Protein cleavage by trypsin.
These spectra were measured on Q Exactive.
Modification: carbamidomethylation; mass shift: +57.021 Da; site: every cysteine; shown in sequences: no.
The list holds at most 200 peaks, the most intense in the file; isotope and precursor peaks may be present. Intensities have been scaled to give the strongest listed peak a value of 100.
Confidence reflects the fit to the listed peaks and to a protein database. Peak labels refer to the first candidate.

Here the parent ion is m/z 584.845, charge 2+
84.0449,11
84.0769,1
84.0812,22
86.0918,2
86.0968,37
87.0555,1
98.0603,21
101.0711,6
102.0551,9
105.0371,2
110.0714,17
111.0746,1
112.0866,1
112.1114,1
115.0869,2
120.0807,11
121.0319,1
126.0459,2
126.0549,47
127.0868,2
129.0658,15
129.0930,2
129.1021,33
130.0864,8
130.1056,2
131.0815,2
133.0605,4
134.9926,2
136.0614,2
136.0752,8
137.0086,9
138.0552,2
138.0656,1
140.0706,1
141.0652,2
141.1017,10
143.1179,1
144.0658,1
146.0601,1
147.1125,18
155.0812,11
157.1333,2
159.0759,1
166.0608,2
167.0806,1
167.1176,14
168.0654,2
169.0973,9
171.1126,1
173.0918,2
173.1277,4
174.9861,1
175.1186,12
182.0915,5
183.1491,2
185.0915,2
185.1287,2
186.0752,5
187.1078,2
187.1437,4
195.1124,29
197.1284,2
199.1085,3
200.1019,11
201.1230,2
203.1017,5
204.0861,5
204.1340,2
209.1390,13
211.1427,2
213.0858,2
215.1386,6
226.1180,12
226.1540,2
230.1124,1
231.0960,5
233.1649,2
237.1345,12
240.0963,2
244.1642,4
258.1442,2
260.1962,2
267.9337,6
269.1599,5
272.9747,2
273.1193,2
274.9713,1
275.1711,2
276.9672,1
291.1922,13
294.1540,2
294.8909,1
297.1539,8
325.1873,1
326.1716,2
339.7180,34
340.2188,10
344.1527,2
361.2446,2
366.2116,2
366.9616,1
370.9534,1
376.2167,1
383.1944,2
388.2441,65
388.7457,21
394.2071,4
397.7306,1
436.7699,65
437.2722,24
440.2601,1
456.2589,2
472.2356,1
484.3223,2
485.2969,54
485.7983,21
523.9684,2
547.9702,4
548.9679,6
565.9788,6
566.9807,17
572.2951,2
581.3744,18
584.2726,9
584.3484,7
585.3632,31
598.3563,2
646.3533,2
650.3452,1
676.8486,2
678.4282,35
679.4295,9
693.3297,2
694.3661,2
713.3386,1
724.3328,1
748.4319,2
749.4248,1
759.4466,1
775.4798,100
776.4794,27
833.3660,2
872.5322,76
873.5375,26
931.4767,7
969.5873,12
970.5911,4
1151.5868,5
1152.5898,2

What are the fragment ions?
175.1186 -> y1 +R, 484.3223 -> y4 +PVI, 581.3744 -> y5 +P, 678.4282 -> y6 +P, 339.7180 -> y6++, 775.4798 -> y7 +P, 388.2441 -> y7++, 872.5322 -> y8 +P, 436.7699 -> y8++, 969.5873 -> y9 +P, 485.2969 -> y9++, 129.0658 -> b2 +GA, 200.1019 -> b3 +A, 297.1539 -> b4 +P, 394.2071 -> b5 +P, 182.0915 -> b3-H2O, 101.0711 -> a2, 269.1599 -> a4, 366.2116 -> a5, 141.1017 -> internal AP-CO, 167.1176 -> internal PP-CO, 169.0973 -> internal AP, 195.1124 -> internal PP, 197.1284 -> internal PV, 86.0968 -> imm L/I, 112.0866 -> imm R-NH3, 340.2188 -> y6++ iso1, 388.7457 -> y7++ iso1, 437.2722 -> y8++ iso1, 485.7983 -> y9++ iso1, 679.4295 -> y6 iso1, 776.4794 -> y7 iso1, 873.5375 -> y8 iso1, 970.5911 -> y9 iso1

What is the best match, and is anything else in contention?
GAAPPPPPPVIR [99%]

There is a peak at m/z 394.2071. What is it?
m/z 394.2071 is due to b5, that is, the first 5 residues (GAAPP), charge 1+.